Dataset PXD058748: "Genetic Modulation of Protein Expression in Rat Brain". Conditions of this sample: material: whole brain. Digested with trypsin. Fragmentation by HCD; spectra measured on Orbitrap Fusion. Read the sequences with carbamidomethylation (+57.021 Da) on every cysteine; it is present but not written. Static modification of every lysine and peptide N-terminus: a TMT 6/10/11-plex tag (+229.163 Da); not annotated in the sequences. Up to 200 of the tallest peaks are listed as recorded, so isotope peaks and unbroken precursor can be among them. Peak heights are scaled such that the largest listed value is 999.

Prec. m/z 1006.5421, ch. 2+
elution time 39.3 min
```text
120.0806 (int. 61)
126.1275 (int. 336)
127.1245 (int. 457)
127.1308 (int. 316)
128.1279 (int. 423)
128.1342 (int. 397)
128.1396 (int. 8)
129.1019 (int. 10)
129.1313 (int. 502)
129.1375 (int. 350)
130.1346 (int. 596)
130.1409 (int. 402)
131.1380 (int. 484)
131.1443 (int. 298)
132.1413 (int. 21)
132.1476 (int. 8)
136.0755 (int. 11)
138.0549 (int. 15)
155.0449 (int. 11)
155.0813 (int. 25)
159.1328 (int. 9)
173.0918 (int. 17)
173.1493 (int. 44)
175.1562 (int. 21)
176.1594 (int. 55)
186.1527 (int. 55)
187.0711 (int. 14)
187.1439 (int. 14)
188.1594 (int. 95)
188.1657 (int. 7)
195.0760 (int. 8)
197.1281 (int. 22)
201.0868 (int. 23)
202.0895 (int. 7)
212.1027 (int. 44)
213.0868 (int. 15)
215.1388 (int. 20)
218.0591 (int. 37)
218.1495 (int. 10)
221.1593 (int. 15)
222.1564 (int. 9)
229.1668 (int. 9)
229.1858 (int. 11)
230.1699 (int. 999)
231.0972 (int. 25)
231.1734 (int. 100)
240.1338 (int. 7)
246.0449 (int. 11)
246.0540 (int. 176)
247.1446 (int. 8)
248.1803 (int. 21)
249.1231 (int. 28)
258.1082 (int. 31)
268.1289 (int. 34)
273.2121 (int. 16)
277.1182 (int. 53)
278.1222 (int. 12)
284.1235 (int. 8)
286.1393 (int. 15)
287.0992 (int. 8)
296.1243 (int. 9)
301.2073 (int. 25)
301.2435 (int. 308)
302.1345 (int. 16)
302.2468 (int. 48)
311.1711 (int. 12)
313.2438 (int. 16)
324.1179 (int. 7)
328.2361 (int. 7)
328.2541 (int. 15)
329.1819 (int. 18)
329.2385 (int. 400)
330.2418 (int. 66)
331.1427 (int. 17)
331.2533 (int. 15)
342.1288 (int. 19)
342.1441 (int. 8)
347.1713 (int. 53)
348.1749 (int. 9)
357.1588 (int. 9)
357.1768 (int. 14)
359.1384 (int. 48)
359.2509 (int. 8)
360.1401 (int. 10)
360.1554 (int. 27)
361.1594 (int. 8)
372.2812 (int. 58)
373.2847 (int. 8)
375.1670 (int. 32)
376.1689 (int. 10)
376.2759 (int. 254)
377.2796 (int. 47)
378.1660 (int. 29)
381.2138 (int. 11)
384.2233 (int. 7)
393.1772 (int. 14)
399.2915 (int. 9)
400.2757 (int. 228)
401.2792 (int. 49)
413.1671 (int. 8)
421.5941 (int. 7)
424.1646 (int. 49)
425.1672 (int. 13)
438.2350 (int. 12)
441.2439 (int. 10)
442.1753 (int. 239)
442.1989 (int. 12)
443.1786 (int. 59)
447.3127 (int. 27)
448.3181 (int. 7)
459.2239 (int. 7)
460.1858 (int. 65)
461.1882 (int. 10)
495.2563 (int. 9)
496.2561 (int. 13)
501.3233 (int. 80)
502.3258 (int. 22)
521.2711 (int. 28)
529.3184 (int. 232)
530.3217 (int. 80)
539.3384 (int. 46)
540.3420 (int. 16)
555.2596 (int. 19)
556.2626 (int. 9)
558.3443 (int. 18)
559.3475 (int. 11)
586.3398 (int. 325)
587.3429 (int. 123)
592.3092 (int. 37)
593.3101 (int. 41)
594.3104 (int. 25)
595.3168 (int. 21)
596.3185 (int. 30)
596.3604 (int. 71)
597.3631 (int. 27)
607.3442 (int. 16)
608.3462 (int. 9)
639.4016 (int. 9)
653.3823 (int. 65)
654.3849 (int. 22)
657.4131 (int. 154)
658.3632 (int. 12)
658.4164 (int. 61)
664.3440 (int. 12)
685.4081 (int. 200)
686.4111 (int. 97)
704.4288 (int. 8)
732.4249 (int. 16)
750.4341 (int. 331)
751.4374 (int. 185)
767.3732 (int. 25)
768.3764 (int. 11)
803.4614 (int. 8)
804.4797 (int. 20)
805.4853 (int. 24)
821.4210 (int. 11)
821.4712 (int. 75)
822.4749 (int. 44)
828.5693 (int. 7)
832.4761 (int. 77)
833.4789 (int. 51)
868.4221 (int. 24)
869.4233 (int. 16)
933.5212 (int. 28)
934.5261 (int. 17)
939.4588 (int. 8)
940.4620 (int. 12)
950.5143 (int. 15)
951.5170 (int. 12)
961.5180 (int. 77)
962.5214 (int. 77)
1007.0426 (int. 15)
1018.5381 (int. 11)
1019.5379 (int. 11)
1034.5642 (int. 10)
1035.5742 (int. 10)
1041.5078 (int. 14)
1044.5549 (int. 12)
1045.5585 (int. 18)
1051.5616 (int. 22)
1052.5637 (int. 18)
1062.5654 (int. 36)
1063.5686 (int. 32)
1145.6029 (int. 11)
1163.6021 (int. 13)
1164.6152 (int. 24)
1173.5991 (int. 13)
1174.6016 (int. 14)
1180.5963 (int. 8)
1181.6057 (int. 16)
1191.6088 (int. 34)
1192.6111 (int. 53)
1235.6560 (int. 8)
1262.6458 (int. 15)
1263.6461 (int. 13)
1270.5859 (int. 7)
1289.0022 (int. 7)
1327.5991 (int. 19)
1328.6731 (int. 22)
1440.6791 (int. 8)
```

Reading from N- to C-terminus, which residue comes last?
That is lysine (K).

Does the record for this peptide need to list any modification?
None.

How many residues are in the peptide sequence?
15 residues.

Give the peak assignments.
intact tag at 230.17, reporter at 130.13, reporter at 129.13, reporter at 131.14, reporter at 127.12, reporter at 128.13, reporter at 130.14, b1 at 329.24, reporter at 128.13, reporter at 129.14, reporter at 126.13, y5 at 750.43, b4 at 586.34, reporter at 127.13, a1 at 301.24, reporter at 131.14, y1 at 376.28, b3 at 529.32, b2 at 400.28, b5 at 685.41, y5 13C at 751.44, a5 at 657.41, b4 13C at 587.34, intact tag 13C at 231.17, b5 13C at 686.41, a3 at 501.32, b3 13C at 530.32, b7 13C at 962.52, b7 at 961.52, b6 at 832.48, y6 at 821.47, y3 at 596.36, b1 13C at 330.24, y4 at 653.38, imm. F at 120.08, a5 13C at 658.42, a2 at 372.28, int(FE) at 277.12, b6 13C at 833.48, b2 13C at 401.28, a1 13C at 302.25, y1 13C at 377.28, y2 at 539.34, y6 13C at 822.47, int(PGG) at 212.10, b8 at 1062.57, int(EGV-H2O) at 268.13, b9 at 1191.61, b8 13C at 1063.57, int(PGGY) at 375.17, int(AEG) at 258.11, int(FET) at 378.17, a7 at 933.52, int(FE-CO) at 249.12, y3 13C at 597.36, int(FET-H2O) at 360.16, int(ET) at 231.10, int(PG) at 155.08, int(AE) at 201.09, y4 13C at 654.38, y8 at 1051.56, a3 13C at 502.33, reporter 13C at 132.14, a6 at 804.48, int(ETE-H2O) at 342.13, a4 at 558.34, y8 13C at 1052.56, a7 13C at 934.53, int(AE-CO) at 173.09, int(TEA) at 302.13, y2 13C at 540.34, b10 at 1262.65, y7 at 950.51, int(ET-H2O) at 213.09, int(EGV) at 286.14, b9-H2O 13C at 1174.60, int(EG) at 187.07, int(AEGV) at 357.18, b10 13C at 1263.65, b9-H2O at 1173.60, y7 13C at 951.52, y10 2+ at 664.34, int(FE) 13C at 278.12, b8-H2O at 1044.55, imm. Y at 136.08, a4 13C at 559.35, int(ETE) at 360.14, int(PGGY) 13C at 376.17, reporter at 128.14, a2 13C at 373.28, int(FET-H2O) 13C at 361.16, y1-NH3 at 359.25, reporter 13C at 132.15, int(TEA-H2O) at 284.12, y9 at 1180.60, int(VF) at 247.14, int(AE) 13C at 202.09

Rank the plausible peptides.
VAEGVFETEAPGGYK
Confidence in the match: very high, 99%
Could also be: none in contention